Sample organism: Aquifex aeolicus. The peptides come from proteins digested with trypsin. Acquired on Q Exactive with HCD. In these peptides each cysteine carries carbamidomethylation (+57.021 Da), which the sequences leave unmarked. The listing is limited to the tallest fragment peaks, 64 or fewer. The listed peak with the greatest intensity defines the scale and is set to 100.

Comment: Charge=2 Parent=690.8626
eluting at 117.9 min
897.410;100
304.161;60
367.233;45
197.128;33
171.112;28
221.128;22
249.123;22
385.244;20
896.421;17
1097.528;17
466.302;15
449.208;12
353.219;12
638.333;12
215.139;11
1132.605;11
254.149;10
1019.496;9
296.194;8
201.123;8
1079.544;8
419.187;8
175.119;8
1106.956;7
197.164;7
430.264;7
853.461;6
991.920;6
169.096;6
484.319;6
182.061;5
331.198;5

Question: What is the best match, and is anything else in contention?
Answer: AVITVPAYFN[Deamidated]ER - near certain, 99%

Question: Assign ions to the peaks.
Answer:
169.096  internal-PA
171.112  b(2)
175.119  y(1)
197.128  internal-VP
201.123  internal-TV
215.139  internal-IT
304.161  y(2)
367.233  b(4)-H2O
385.244  b(4)
419.187  y(3)
449.208  y(7)++
466.302  b(5)-H2O
897.410  y(7)
1097.528  y(9)

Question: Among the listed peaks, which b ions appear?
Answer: b2 and b4.

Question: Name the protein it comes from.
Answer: Chaperone protein DnaK (dnaK, O67118), residues 142 to 153.